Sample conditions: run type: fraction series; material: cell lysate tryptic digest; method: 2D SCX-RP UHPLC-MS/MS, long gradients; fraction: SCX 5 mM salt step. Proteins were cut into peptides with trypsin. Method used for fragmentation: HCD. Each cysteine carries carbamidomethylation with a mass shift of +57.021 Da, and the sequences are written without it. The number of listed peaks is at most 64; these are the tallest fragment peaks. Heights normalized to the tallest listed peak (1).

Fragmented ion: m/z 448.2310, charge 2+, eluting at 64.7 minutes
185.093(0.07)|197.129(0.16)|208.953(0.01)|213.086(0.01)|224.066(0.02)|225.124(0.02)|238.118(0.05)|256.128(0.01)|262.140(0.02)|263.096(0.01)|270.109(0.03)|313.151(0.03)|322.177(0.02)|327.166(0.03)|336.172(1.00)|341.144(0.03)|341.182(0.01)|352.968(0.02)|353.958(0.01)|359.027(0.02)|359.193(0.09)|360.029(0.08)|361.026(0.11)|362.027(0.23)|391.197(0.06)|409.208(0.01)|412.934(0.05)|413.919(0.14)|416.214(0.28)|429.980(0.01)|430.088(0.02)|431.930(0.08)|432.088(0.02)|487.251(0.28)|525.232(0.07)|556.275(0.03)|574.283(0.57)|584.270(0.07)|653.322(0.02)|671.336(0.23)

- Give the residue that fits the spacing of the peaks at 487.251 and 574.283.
  With a residue mass of 87.032, serine (S) matches the gap of 87.032.

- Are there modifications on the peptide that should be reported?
  Yes (cyclisation to pyroglutamate on the N-terminus).

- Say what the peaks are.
  262.140 → y2
359.193 → y3
416.214 → y4
487.251 → y5
574.283 → y6
671.336 → y7
336.172 → y7^2
225.124 → b2
322.177 → b3
409.208 → b4
341.182 → y3-H2O
556.275 → y6-H2O
653.322 → y7-H2O
327.166 → y7-H2O^2
391.197 → b4-H2O
197.129 → a2
185.093 → internal-PS
213.086 → internal-PD
238.118 → internal-PSA-H2O
256.128 → internal-PSA
270.109 → internal-GPD
313.151 → internal-PSAG
341.144 → internal-AGPD
525.232 → internal-PSAGPD

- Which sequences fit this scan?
  [Gln->pyro-Glu]-QLPSAGPDK
How sure: 99%

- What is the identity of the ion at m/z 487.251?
  Identity of m/z 487.251: y5 - the last 5 residues (AGPDK), charge 1+.

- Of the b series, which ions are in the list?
  b2, b3 and b4.

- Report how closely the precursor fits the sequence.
  The calculated m/z comes out at 448.2296, for an error of +3.1 ppm.